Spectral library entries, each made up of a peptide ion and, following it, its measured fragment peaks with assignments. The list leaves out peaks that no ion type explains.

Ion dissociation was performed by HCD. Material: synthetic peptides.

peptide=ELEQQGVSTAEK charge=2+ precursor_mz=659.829
m/z:129.1024, h:3, assignment:y1-18
m/z:147.1130, h:10, assignment:y1
m/z:215.1390, h:41, assignment:a2
m/z:225.1234, h:24, assignment:b2-18
m/z:240.0979, h:20, assignment:EQ-18 internal
m/z:243.1339, h:25, assignment:b2
m/z:257.1247, h:9, assignment:QQ internal
m/z:258.1085, h:16, assignment:EQ internal
m/z:258.1443, h:3, assignment:y2-18
m/z:276.1555, h:10, assignment:y2
m/z:347.1924, h:12, assignment:y3
m/z:354.1658, h:19, assignment:b3-18
m/z:371.1930, h:11, assignment:LEQ internal
m/z:372.1762, h:9, assignment:b3
m/z:386.1670, h:4, assignment:EQQ internal
m/z:401.2099, h:3, assignment:y8-18^2
m/z:410.2129, h:3, assignment:y8^2
m/z:448.2404, h:14, assignment:y4
m/z:465.2390, h:16, assignment:y9-18^2
m/z:465.7341, h:12, assignment:y9-17^2
m/z:474.2433, h:9, assignment:y9^2
m/z:482.2245, h:15, assignment:b4-18
m/z:499.2512, h:7, assignment:LEQQ internal
m/z:500.2381, h:6, assignment:b4
m/z:517.2614, h:6, assignment:y5-18
m/z:530.2523, h:8, assignment:y10-17^2
m/z:535.2723, h:78, assignment:y5
m/z:538.7636, h:8, assignment:y10^2
m/z:595.3112, h:3, assignment:y11^2
m/z:610.2836, h:10, assignment:b5-18
m/z:628.2914, h:6, assignment:b5
m/z:634.3405, h:14, assignment:y6
m/z:650.8190, h:5, assignment:p-18^2
m/z:667.3051, h:14, assignment:b6-18
m/z:673.3470, h:3, assignment:y7-18
m/z:691.3620, h:100, assignment:y7
m/z:766.3729, h:4, assignment:b7-18
m/z:784.3825, h:4, assignment:b7
m/z:801.4084, h:4, assignment:y8-18
m/z:802.3957, h:20, assignment:y8-17
m/z:819.4207, h:42, assignment:y8
m/z:929.4701, h:3, assignment:y9-18
m/z:930.4532, h:17, assignment:y9-17
m/z:947.4799, h:26, assignment:y9
m/z:1058.5121, h:3, assignment:y10-18
m/z:1059.5071, h:4, assignment:y10-18 isotope
m/z:1076.5219, h:27, assignment:y10
Estimated probability: 99%

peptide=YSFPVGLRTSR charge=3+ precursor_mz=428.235
m/z:120.0810, h:14, assignment:immonium F
m/z:136.0759, h:42, assignment:immonium Y
m/z:175.1192, h:1, assignment:y1
m/z:223.1078, h:16, assignment:a2
m/z:233.0922, h:2, assignment:b2-18
m/z:251.1027, h:11, assignment:b2
m/z:295.8471, h:6, assignment:y8^3
m/z:344.8700, h:6, assignment:y9^3
m/z:380.1607, h:3, assignment:b3-18
m/z:394.7405, h:4, assignment:y7^2
m/z:422.2299, h:1, assignment:p-18^3
m/z:422.5609, h:1, assignment:p-17^3
m/z:434.2619, h:1, assignment:y8-18^2
m/z:434.7540, h:4, assignment:y8-17^2
m/z:443.2669, h:86, assignment:y8^2
m/z:507.7960, h:2, assignment:y9-18^2
m/z:508.2915, h:2, assignment:y9-17^2
m/z:516.8013, h:86, assignment:y9^2
m/z:551.3124, h:6, assignment:y10-18^2
m/z:560.3173, h:100, assignment:y10^2
m/z:672.3787, h:1, assignment:y6-17
Estimated probability: 99%

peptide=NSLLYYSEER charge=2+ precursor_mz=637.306
m/z:136.0754, h:2, assignment:immonium Y
m/z:174.0878, h:7, assignment:a2
m/z:175.1189, h:7, assignment:y1
m/z:201.1224, h:2, assignment:SL internal
m/z:202.0822, h:21, assignment:b2
m/z:227.1747, h:2, assignment:LL internal
m/z:287.1707, h:11, assignment:a3
m/z:297.1555, h:15, assignment:b3-18
m/z:298.1407, h:3, assignment:b3-17
m/z:304.1598, h:5, assignment:y2
m/z:314.2086, h:2, assignment:SLL internal
m/z:315.1659, h:66, assignment:b3
m/z:400.2552, h:2, assignment:a4
m/z:410.2386, h:2, assignment:b4-18
m/z:411.2241, h:5, assignment:b4-17
m/z:428.2502, h:33, assignment:b4
m/z:433.2019, h:6, assignment:y3
m/z:480.2277, h:2, assignment:y7^2
m/z:520.2353, h:21, assignment:y4
m/z:536.7640, h:6, assignment:y8^2
m/z:563.3156, h:3, assignment:a5
m/z:573.3005, h:3, assignment:b5-18
m/z:574.2924, h:5, assignment:b5-17
m/z:591.3147, h:10, assignment:b5
m/z:628.2958, h:25, assignment:p-18^2
m/z:683.2996, h:49, assignment:y5
m/z:754.3782, h:4, assignment:b6
m/z:846.3622, h:100, assignment:y6
m/z:959.4462, h:69, assignment:y7
m/z:1072.5314, h:20, assignment:y8
m/z:1159.5662, h:3, assignment:y9
Estimated probability: 99%

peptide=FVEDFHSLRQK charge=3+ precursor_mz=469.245
m/z:120.0809, h:29, assignment:immonium F
m/z:129.1023, h:1, assignment:y1-18
m/z:219.1491, h:34, assignment:a2
m/z:247.1440, h:9, assignment:b2
m/z:384.7271, h:3, assignment:y6^2
m/z:431.2714, h:1, assignment:y3
m/z:449.2556, h:1, assignment:y7-18^2
m/z:458.2613, h:14, assignment:y7^2
m/z:463.2434, h:1, assignment:p-18^3
m/z:463.5754, h:1, assignment:p-18^3 isotope
m/z:515.7751, h:7, assignment:y8^2
m/z:529.2043, h:1, assignment:EDFH internal
m/z:544.3561, h:1, assignment:y4
m/z:571.2911, h:23, assignment:y9-18^2
m/z:580.2961, h:100, assignment:y9^2
m/z:620.8240, h:2, assignment:y10-18^2
m/z:629.8303, h:36, assignment:y10^2
m/z:631.3883, h:6, assignment:y5
m/z:768.4468, h:2, assignment:y6
Estimated probability: 99%

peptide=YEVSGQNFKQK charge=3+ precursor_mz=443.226
m/z:129.1024, h:4, assignment:y1-18
m/z:130.0864, h:2, assignment:y1-17
m/z:136.0759, h:54, assignment:immonium Y
m/z:147.1130, h:5, assignment:y1
m/z:159.1130, h:3, assignment:VS-28 internal
m/z:187.1078, h:4, assignment:VS internal
m/z:201.1235, h:4, assignment:EV-28 internal
m/z:211.1077, h:1, assignment:EV-18 internal
m/z:229.1183, h:2, assignment:EV internal
m/z:257.1608, h:2, assignment:y2-18
m/z:258.1448, h:2, assignment:y2-17
m/z:265.1183, h:47, assignment:a2
m/z:273.1192, h:1, assignment:SGQ internal
m/z:275.1714, h:3, assignment:y2
m/z:293.1132, h:36, assignment:b2
m/z:372.1877, h:1, assignment:VSGQ internal
m/z:388.2090, h:1, assignment:y6-17^2
m/z:392.1818, h:2, assignment:b3
m/z:396.7215, h:2, assignment:y6^2
m/z:403.2666, h:3, assignment:y3
m/z:416.7191, h:1, assignment:y7-17^2
m/z:425.2325, h:15, assignment:y7^2
m/z:437.2231, h:2, assignment:p-18^3
m/z:437.5514, h:3, assignment:p-17^3
m/z:459.7440, h:2, assignment:y8-18^2
m/z:460.2360, h:5, assignment:y8-17^2
m/z:468.7486, h:61, assignment:y8^2
m/z:509.2780, h:4, assignment:y9-18^2
m/z:509.7722, h:6, assignment:y9-17^2
m/z:518.2828, h:100, assignment:y9^2
m/z:550.3349, h:3, assignment:y4
m/z:573.7991, h:20, assignment:y10-18^2
m/z:582.8043, h:27, assignment:y10^2
m/z:647.3515, h:1, assignment:y5-17
m/z:664.3783, h:5, assignment:y5
m/z:832.4316, h:1, assignment:y7-17
m/z:849.4582, h:6, assignment:y7
m/z:919.4659, h:1, assignment:y8-17
m/z:936.4906, h:8, assignment:y8
Estimated probability: 99%